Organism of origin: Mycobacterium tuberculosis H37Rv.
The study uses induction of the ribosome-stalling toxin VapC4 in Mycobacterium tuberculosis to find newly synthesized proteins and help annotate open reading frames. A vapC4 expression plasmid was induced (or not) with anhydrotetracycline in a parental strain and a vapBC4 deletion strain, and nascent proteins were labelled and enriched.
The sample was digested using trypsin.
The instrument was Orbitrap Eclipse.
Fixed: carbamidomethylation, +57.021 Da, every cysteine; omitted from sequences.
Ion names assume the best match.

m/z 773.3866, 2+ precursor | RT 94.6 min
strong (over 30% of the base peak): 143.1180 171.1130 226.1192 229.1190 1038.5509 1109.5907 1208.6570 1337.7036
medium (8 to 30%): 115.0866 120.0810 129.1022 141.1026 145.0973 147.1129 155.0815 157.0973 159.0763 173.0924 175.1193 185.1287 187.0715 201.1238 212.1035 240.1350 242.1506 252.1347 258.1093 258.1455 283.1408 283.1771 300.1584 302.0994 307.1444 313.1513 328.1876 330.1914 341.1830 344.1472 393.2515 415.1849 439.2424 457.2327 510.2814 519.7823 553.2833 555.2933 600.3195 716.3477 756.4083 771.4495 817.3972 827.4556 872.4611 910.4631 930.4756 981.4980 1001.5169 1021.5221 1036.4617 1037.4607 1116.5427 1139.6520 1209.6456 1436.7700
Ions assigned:
immonium F 120.0810
y1-H2O 129.1022
a2 145.0973
y1 147.1129
b2-H2O 155.0815
b2 173.0924
b4-H2O 313.1513
y3 393.2515
y7-NH3 2+ 457.2327
y4 553.2833
y5 716.3477
y6 817.3972
y7 930.4756
y8 1001.5169
y9 1116.5427
Peptide matches:
  TATGVDALTYCFVK (99%)
Modified residues: only the fixed ones | Molecular formula: C69H108N16O22S | Calculated monoisotopic mass: 1544.7545 Da | Error: +2.7 ppm | Share of listed intensity explained: 20% | Backbone bonds with an ion: 9 of 13 | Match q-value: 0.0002 | Protein match: Siderophore export accessory protein MmpS5 (mmpS5, P9WJS7) | Protein's organism: Mycobacterium tuberculosis | Neutral mass: 1544.759 Da
Probably co-isolated: VAADADLDLVEVAPNARPPVCK [z=3] - b2 171.1130, b3 242.1506, y2 307.1444, y5 600.3195, y7 827.4556, y9 1038.5509, y10 1109.5907, y11 1208.6570, y12 1337.7036, y13 1436.7700